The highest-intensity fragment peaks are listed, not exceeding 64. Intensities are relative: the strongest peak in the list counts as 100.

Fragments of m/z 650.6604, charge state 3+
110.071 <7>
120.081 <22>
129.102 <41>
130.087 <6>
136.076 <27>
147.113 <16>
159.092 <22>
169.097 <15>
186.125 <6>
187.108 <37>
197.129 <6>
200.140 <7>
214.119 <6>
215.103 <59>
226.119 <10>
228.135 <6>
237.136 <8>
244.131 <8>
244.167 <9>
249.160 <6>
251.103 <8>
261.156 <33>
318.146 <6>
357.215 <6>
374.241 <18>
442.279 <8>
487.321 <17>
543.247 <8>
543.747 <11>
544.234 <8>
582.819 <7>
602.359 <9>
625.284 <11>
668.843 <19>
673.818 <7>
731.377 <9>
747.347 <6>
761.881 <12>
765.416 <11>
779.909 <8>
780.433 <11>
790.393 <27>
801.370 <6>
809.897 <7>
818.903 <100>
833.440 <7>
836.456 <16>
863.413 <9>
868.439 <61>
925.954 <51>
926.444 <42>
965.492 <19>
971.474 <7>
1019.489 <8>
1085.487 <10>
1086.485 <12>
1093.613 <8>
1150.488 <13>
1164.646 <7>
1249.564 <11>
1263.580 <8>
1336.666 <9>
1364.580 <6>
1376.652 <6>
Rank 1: VDVGGWGDAKEAYDILNK
P(correct): 0.99
Modifications: none; Elemental formula: C87H132N22O29; Monoisotopic mass: 1948.9531 Da; Bond coverage: 15 of 17; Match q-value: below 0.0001; Taxon: Cellulophaga lytica; Neutral mass: 1948.959 Da
Fragment assignments:
- y1+, 147.113
- y2+, 261.156
- y3+, 374.241
- y4+, 487.321
- y4++, 244.167
- y5+, 602.359
- y6+, 765.416
- y7+, 836.456
- y8+, 965.492
- y10++, 582.819
- y12+, 1336.666
- y12++, 668.843
- y13++, 761.881
- y14++, 790.393
- y15++, 818.903
- y16++, 868.439
- y17++, 925.954
- b2+, 215.103
- y1-H2O+, 129.102
- y1-NH3+, 130.087
- y2-NH3+, 244.131
- y3-NH3+, 357.215
- y15-H2O++, 809.897
- a2+, 187.108
- int AK, 200.140
- int VGG, 214.119
- int LN, 228.135
- Y immonium, 136.076
- W immonium, 159.092

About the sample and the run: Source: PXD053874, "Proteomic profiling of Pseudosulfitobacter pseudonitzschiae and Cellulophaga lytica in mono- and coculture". Species listed for the study: Cellulophaga lytica and Pseudosulfitobacter pseudonitzschiae. The study examines how coculture on agar affects the proteomes of the marine bacteria Pseudosulfitobacter pseudonitzschiae SW and Cellulophaga lytica PlyA2, which interact through microbial hitchhiking. Monocultures of each strain and cocultures were grown on rich marine agar, with four biological replicate plates per condition, and analysed by label-free shotgun proteomics. The sample: material: cells from agar colonies; medium: RMAR agar (1.2% agar). Protein cleavage by trypsin. Fragmentation: HCD; instrument: Orbitrap Exploris 480.